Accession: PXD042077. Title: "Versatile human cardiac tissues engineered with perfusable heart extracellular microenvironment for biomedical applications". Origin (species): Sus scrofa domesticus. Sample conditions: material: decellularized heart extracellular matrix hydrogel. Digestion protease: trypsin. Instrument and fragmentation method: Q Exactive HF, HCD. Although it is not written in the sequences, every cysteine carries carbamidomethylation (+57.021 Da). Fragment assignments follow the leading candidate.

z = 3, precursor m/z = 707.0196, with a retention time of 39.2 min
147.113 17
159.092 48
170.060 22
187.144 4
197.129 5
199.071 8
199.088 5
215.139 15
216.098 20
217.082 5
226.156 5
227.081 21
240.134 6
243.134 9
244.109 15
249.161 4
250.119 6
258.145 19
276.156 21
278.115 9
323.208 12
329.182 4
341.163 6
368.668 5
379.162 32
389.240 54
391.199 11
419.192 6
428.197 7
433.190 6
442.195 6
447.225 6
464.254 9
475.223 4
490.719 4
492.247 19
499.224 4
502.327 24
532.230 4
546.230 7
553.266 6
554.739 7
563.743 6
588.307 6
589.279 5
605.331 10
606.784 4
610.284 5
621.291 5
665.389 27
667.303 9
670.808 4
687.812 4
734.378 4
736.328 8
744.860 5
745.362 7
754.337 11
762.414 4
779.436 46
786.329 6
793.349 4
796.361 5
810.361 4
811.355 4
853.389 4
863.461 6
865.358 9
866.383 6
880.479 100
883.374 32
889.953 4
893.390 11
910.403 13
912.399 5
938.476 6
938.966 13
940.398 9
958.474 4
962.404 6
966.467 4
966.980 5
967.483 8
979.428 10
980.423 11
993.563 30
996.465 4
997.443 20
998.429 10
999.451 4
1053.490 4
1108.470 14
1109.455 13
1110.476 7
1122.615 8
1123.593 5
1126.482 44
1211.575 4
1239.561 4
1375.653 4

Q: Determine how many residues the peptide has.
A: It has 19 residues.

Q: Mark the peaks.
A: y1 147.11 | y2 276.16 | y3 389.24 | y4 502.33 | y5 665.39 | y6 779.44 | y7 880.48 | y8 993.56 | y9 1122.62 | y10(2+) 605.33 | y16(2+) 889.95 | y17(2+) 938.48 | y18(2+) 966.98 | b2 244.11 | b3 341.16 | b7 796.36 | b8 853.39 | b9 910.40 | b10 997.44 | b10(2+) 499.22 | b11 1126.48 | b11(2+) 563.74 | b12 1239.56 | b13(2+) 670.81 | y2-18 258.15 | y6-17 762.41 | y7-17 863.46 | y18-17(2+) 958.47 | b9-17 893.39 | b10-18 979.43 | b10-17 980.42 | b11-18 1108.47 | b11-17 1109.46 | b11-18(2+) 554.74 | a12 1211.58 | IT-28 internal 187.14 | IT-18 internal 197.13 | SE-18 internal 199.07 | IT internal 215.14 | TN internal 216.10 | SE internal 217.08 | PK internal 226.16 | EI internal 243.13 | NY-28 internal 250.12 | NY internal 278.12 | PPK internal 323.21 | ITN internal 329.18 | TNY internal 379.16 | NYI internal 391.20 | ITNY internal 492.25 | PPKDD internal 553.27 | PPKDDG internal 610.28 | W immonium 159.09 | y18(2+) isotope 967.48

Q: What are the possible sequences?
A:
1) WGPPKDDGGSEITNYILEK	99%

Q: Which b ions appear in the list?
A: b2, b3, b7, b8, b9, b10, b11, b12 and b13.

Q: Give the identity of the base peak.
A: That peak, m/z 880.479, is y7: the last 7 residues (TNYILEK), charge 1+.